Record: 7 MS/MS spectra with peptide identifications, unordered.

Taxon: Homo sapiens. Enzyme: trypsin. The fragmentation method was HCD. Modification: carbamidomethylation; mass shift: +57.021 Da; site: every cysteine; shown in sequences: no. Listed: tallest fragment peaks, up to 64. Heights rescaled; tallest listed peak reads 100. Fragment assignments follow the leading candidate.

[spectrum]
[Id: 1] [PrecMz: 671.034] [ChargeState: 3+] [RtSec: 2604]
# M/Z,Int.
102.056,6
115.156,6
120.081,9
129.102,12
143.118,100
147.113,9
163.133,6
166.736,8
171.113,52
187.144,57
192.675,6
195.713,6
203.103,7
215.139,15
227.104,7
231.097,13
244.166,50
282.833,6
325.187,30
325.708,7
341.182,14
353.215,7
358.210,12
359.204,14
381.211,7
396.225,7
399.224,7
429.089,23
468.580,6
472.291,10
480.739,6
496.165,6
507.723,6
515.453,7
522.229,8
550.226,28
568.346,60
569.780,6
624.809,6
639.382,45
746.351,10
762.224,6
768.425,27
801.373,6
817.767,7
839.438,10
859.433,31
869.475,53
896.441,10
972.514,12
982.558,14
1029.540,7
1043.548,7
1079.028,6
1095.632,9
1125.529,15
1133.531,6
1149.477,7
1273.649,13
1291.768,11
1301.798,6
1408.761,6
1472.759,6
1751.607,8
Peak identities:
m/z 147.113: y1
m/z 244.166: y2
m/z 358.210: y3
m/z 568.346: y5
m/z 639.382: y6
m/z 768.425: y7
m/z 869.475: y8
m/z 982.558: y9
m/z 1095.632: y10
m/z 1029.540: b9
m/z 129.102: y1-H2O
m/z 341.182: y3-NH3
m/z 325.187: PLN internal
m/z 396.225: APLN internal
m/z 102.056: E immonium
Suggested sequence: (+43.01)-VAPEEHPILLTEAPLNPK
Conf.: 99%
Order taken from the database: V1-I8, P14-L15

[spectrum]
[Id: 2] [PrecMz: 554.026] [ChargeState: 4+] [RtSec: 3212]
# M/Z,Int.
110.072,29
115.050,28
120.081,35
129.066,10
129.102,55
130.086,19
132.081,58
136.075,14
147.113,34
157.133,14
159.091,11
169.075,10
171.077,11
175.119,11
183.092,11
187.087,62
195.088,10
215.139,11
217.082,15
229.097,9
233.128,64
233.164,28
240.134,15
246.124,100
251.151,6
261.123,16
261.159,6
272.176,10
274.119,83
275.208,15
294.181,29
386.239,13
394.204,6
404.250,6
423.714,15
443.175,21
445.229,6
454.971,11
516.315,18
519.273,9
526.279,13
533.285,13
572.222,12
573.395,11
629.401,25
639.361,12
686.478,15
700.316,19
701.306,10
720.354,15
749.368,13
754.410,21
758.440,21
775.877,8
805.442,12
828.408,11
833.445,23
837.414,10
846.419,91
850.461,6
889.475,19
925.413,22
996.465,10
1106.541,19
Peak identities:
m/z 147.113: y1
m/z 275.208: y2
m/z 404.250: y3
m/z 519.273: y4
m/z 749.368: y6
m/z 846.419: y7
m/z 423.714: y7^2
m/z 775.877: y13^2
m/z 274.119: b2
m/z 129.102: y1-H2O
m/z 130.086: y1-NH3
m/z 386.239: y3-H2O
m/z 828.408: y7-H2O
m/z 246.124: a2
m/z 1106.541: precursor^2
m/z 443.175: PTED internal
m/z 445.229: HIGH internal
m/z 526.279: LFQH internal
m/z 572.222: PTEDE internal
m/z 700.316: PTEDEK internal
m/z 110.072: H immonium
m/z 120.081: F immonium
m/z 136.075: Y immonium
m/z 159.091: W immonium
Suggested sequence: SWLFQHIGHPYPTEDEKK selected as M+1
Conf.: 90%
Order taken from the database: S1-W2, L3-Q5, H6-Y11, T13-E14

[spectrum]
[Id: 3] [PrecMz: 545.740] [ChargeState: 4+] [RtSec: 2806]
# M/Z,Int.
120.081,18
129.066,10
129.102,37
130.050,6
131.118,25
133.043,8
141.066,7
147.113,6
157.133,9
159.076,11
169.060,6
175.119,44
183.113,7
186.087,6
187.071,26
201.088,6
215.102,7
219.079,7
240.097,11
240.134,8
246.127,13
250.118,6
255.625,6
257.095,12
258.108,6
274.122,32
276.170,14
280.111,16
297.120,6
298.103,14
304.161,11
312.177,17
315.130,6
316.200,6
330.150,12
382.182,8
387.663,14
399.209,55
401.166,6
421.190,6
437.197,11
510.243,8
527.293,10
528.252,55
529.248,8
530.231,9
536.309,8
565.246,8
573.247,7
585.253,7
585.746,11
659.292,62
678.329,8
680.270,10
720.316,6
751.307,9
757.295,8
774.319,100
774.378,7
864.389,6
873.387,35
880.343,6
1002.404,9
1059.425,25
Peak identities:
m/z 175.119: y1
m/z 312.177: y2
m/z 399.209: y3
m/z 528.252: y4
m/z 659.292: y5
m/z 330.150: y5^2
m/z 774.319: y6
m/z 387.663: y6^2
m/z 873.387: y7
m/z 437.197: y7^2
m/z 530.231: y9^2
m/z 274.122: b2
m/z 421.190: b3
m/z 678.329: b5
m/z 864.389: b7
m/z 382.182: y3-NH3
m/z 510.243: y4-H2O
m/z 255.625: y4-H2O^2
m/z 757.295: y6-NH3
m/z 585.253: y10-H2O^2
m/z 585.746: y10-NH3^2
m/z 246.127: a2
m/z 159.076: N(+0.98)A-CO internal
m/z 186.087: QG internal
m/z 187.071: N(+0.98)A internal
m/z 201.088: AE internal
m/z 215.102: VD internal
m/z 240.097: EQ-H2O internal
m/z 258.108: EQ internal
m/z 276.170: FK internal
m/z 297.120: EQG-H2O internal
m/z 315.130: EQG internal
m/z 401.166: GEVD internal
m/z 565.246: CFKE internal
m/z 120.081: F immonium
m/z 133.043: C(cam) immonium
Suggested sequence: LCFKEN(+0.98)AEQGEVDMESHR
Conf.: 90%
Other possibilities: LCFKENAEQ(+0.98)GEVDMESHR, probability 5%
Order taken from the database: L1-C2, K4-E5, N6-A7, E8-Q9, G10-E11

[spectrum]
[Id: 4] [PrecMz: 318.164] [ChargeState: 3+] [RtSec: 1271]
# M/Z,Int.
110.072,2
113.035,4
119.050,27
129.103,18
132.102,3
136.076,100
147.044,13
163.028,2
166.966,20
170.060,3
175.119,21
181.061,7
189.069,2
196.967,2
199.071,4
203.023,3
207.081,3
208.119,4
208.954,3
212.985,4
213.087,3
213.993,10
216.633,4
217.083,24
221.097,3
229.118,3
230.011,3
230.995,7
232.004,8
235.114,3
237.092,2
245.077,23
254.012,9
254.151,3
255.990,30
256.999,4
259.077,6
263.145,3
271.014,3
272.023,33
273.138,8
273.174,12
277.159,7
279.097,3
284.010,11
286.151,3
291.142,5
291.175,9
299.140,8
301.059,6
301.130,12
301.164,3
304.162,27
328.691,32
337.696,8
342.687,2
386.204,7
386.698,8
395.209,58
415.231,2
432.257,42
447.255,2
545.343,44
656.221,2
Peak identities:
m/z 175.119: y1
m/z 304.162: y2
m/z 432.257: y3
m/z 216.633: y3^2
m/z 545.343: y4
m/z 273.174: y4^2
m/z 337.696: y5^2
m/z 395.209: y6^2
m/z 279.097: b2
m/z 286.151: y2-H2O
m/z 415.231: y3-NH3
m/z 208.119: y3-NH3^2
m/z 328.691: y5-H2O^2
m/z 386.204: y6-H2O^2
m/z 386.698: y6-NH3^2
m/z 217.083: DE-CO internal
m/z 245.077: DE internal
m/z 136.076: Y immonium
Suggested sequence: YDELKER
Conf.: 99%
Order taken from the database: none

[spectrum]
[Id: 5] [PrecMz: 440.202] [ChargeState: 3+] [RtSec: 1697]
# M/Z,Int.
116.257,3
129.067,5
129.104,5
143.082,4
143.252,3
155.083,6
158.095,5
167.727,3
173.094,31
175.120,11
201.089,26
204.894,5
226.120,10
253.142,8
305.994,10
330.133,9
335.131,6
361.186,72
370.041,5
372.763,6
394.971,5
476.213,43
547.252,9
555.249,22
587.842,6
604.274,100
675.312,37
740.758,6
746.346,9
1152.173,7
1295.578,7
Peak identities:
m/z 175.120: y1
m/z 361.186: y3
m/z 476.213: y4
m/z 547.252: y5
m/z 604.274: y6
m/z 675.312: y7
m/z 746.346: y8
m/z 201.089: b2
m/z 330.133: b3
m/z 158.095: y1-NH3
m/z 555.249: b6-H2O
m/z 173.094: a2
m/z 129.067: AG internal
m/z 143.082: AA internal
Suggested sequence: AEEAATAAGADGER
Conf.: 99%
Order taken from the database: A1-E2, A4-T6, G12-E13

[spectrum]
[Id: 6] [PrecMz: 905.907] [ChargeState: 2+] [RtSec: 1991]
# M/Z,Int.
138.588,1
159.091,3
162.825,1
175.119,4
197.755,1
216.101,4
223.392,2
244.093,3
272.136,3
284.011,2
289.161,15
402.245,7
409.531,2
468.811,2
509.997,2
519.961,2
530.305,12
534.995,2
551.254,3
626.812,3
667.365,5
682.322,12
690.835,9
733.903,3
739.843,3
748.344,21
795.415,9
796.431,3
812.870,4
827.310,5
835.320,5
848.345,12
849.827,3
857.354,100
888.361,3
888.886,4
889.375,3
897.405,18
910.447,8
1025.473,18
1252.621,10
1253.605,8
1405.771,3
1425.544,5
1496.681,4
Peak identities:
m/z 175.119: y1
m/z 402.245: y3
m/z 530.305: y4
m/z 667.365: y5
m/z 795.415: y6
m/z 910.447: y7
m/z 1025.473: y8
m/z 1252.621: y10
m/z 626.812: y10^2
m/z 690.835: y11^2
m/z 748.344: y12^2
m/z 812.870: y13^2
m/z 682.322: y11-NH3^2
m/z 739.843: y12-NH3^2
m/z 897.405: precursor-NH3^2
m/z 244.093: N(+0.98)Q internal
m/z 159.091: W immonium
Suggested sequence: WEN(+0.98)QNIDDQHQNLR
Conf.: 95%
Order taken from the database: N5-I6, N12-L13

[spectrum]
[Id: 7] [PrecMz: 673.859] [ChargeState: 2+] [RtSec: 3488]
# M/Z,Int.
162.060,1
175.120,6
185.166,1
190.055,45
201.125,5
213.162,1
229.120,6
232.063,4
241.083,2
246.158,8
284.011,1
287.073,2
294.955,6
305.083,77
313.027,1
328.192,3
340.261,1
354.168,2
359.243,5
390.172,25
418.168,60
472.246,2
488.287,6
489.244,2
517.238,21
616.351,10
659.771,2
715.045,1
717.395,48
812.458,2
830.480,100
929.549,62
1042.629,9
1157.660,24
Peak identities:
m/z 175.120: y1
m/z 246.158: y2
m/z 359.243: y3
m/z 488.287: y4
m/z 616.351: y5
m/z 717.395: y6
m/z 830.480: y7
m/z 929.549: y8
m/z 1042.629: y9
m/z 1157.660: y10
m/z 190.055: b1
m/z 305.083: b2
m/z 418.168: b3
m/z 517.238: b4
m/z 241.083: b2-CH4SO
m/z 287.073: b2-H2O
m/z 354.168: b3-CH4SO
m/z 162.060: a1
m/z 390.172: a3
m/z 489.244: a4
m/z 185.166: LV-CO internal
m/z 201.125: DL-CO internal
m/z 213.162: LV internal
m/z 229.120: DL internal
m/z 328.192: DLV internal
m/z 472.246: ITQE internal
Suggested sequence: (+42.01)-M(+15.99)DLVITQELAR
Conf.: 99%
Order taken from the database: none